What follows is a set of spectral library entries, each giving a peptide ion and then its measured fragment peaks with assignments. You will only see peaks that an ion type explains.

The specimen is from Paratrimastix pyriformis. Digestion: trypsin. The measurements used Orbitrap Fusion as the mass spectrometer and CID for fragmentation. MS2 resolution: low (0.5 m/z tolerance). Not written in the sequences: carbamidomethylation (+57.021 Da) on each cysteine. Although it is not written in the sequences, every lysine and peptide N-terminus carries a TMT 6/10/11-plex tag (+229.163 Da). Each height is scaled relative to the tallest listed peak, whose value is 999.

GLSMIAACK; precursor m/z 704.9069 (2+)
m/z 259.23 (I=39) a1
m/z 287.29 (I=187) b1
m/z 372.36 (I=190) a2
m/z 376.29 (I=210) y1
m/z 400.36 (I=266) b2
m/z 459.32 (I=54) a3
m/z 469.29 (I=31) b3-H2O
m/z 487.31 (I=332) b3
m/z 536.33 (I=416) y2
m/z 537.27 (I=22) y2 13C
m/z 590.32 (I=161) y3-NH3
m/z 591.32 (I=21) y3-NH3 13C
m/z 600.39 (I=105) b4-H2O
m/z 607.33 (I=512) y3
m/z 608.36 (I=37) y3 13C
m/z 618.34 (I=704) b4
m/z 619.42 (I=46) b4 13C
m/z 678.46 (I=999) y4
m/z 695.90 (I=326) parent-H2O 2+
m/z 731.55 (I=568) b5
m/z 791.51 (I=460) y5
m/z 802.49 (I=530) b6
m/z 803.56 (I=31) b6 13C
m/z 845.49 (I=28) a7
m/z 873.56 (I=406) b7
m/z 922.48 (I=254) y6
m/z 923.46 (I=26) y6 13C
m/z 991.54 (I=30) y7-H2O
m/z 1005.56 (I=57) a8
m/z 1009.67 (I=608) y7
m/z 1033.52 (I=151) b8
m/z 1122.69 (I=104) y8
Confidence: firm

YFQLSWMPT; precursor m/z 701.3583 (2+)
m/z 217.18 (I=295) y2
m/z 348.22 (I=95) y3
m/z 668.42 (I=22) b3
m/z 692.39 (I=179) parent-H2O 2+
m/z 781.38 (I=36) b4
m/z 850.46 (I=35) b5-H2O
m/z 868.60 (I=52) b5
m/z 1054.66 (I=209) b6
m/z 1055.60 (I=20) b6 13C
m/z 1185.80 (I=999) b7
Confidence: firm

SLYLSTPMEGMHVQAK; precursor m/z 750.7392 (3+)
m/z 317.21 (I=45) b1
m/z 358.22 (I=40) y1-H2O
m/z 376.33 (I=283) y1
m/z 406.30 (I=229) y5 2+
m/z 447.38 (I=314) y2
m/z 500.29 (I=184) y7 2+
m/z 557.33 (I=101) y3-H2O
m/z 558.33 (I=176) y3-NH3
m/z 575.34 (I=959) y3
m/z 576.29 (I=131) y3 13C
m/z 593.32 (I=113) b3
m/z 654.72 (I=88) b10 2+
m/z 674.35 (I=712) y4
m/z 675.38 (I=92) y4 13C
m/z 678.91 (I=436) y10 2+
m/z 706.42 (I=231) b4
m/z 707.38 (I=39) b4 13C
m/z 729.45 (I=84) y11 2+
m/z 779.89 (I=65) b12-H2O 2+
m/z 788.95 (I=999) b12 2+
m/z 793.41 (I=120) b5 or y5-H2O
m/z 811.55 (I=311) y5
m/z 829.77 (I=104) y13 2+ or b13-H2O 2+
m/z 838.50 (I=569) b13 2+
m/z 876.46 (I=189) b6-H2O
m/z 893.53 (I=61) b14-H2O 2+
m/z 894.49 (I=399) b6
m/z 895.58 (I=54) b6 13C
m/z 902.54 (I=332) b14 2+
m/z 910.93 (I=157) y14 2+
m/z 938.17 (I=173) b15 2+
m/z 942.58 (I=63) y6
m/z 967.73 (I=39) y15 2+
m/z 999.48 (I=112) y7
m/z 1122.69 (I=43) b8
m/z 1251.72 (I=175) b9
m/z 1252.79 (I=50) b9 13C
m/z 1308.74 (I=149) b10
m/z 1356.80 (I=52) y10
m/z 1439.80 (I=372) b11
m/z 1440.82 (I=99) b11 13C
Confidence: firm

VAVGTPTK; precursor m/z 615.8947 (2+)
m/z 301.26 (I=303) a1
m/z 329.31 (I=454) b1
m/z 376.33 (I=216) y1
m/z 400.24 (I=468) b2
m/z 471.27 (I=130) a3
m/z 477.32 (I=78) y2
m/z 499.29 (I=659) b3
m/z 500.18 (I=80) b3 13C
m/z 556.36 (I=320) b4
m/z 574.36 (I=914) y3
m/z 575.25 (I=68) y3 13C
m/z 606.89 (I=999) parent-H2O 2+
m/z 657.33 (I=642) b5
m/z 675.40 (I=217) y4
m/z 732.40 (I=835) y5
m/z 733.45 (I=154) y5 13C
m/z 831.48 (I=324) y6
m/z 902.64 (I=743) y7
Confidence: firm

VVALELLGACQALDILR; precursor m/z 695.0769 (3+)
m/z 288.38 (I=106) y2
m/z 401.29 (I=175) y3
m/z 494.75 (I=72) y8 2+
m/z 512.75 (I=323) b8 2+
m/z 516.23 (I=640) y4
m/z 517.29 (I=95) y4 13C
m/z 548.44 (I=245) b9 2+
m/z 612.34 (I=118) b4 or y5-NH3
m/z 628.28 (I=114) b10 2+
m/z 629.42 (I=159) y5
m/z 683.49 (I=195) y6-NH3 or b11-H2O 2+
m/z 700.41 (I=51) y6
m/z 727.88 (I=999) b12 2+
m/z 741.40 (I=227) b5
m/z 784.35 (I=347) b13 2+
m/z 828.48 (I=164) y7 or y15 2+
m/z 842.00 (I=143) b14 2+
m/z 854.46 (I=180) b6
m/z 898.48 (I=356) b15 2+
m/z 955.28 (I=693) b16 2+
m/z 967.78 (I=205) b7
m/z 988.42 (I=95) y8
m/z 1024.73 (I=72) b8
m/z 1095.77 (I=164) b9
m/z 1116.71 (I=179) y10
Confidence: firm

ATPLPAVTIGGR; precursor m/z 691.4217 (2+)
m/z 272.23 (I=34) y3-NH3
m/z 273.32 (I=88) a1
m/z 301.29 (I=238) b1
m/z 374.28 (I=93) a2
m/z 402.28 (I=349) y4 or b2
m/z 490.80 (I=40) y10 2+
m/z 503.30 (I=137) y5
m/z 612.40 (I=266) b4
m/z 673.45 (I=139) y7
m/z 674.26 (I=32) y7 13C
m/z 682.34 (I=470) parent-H2O 2+
m/z 770.47 (I=267) y8
m/z 780.43 (I=104) b6
m/z 879.53 (I=100) b7
m/z 883.49 (I=35) y9
m/z 980.77 (I=999) y10 or b8
m/z 1075.80 (I=28) b9-H2O
m/z 1081.82 (I=321) y11
m/z 1093.80 (I=44) b9
m/z 1150.83 (I=25) b10
m/z 1207.79 (I=40) b11
Confidence: firm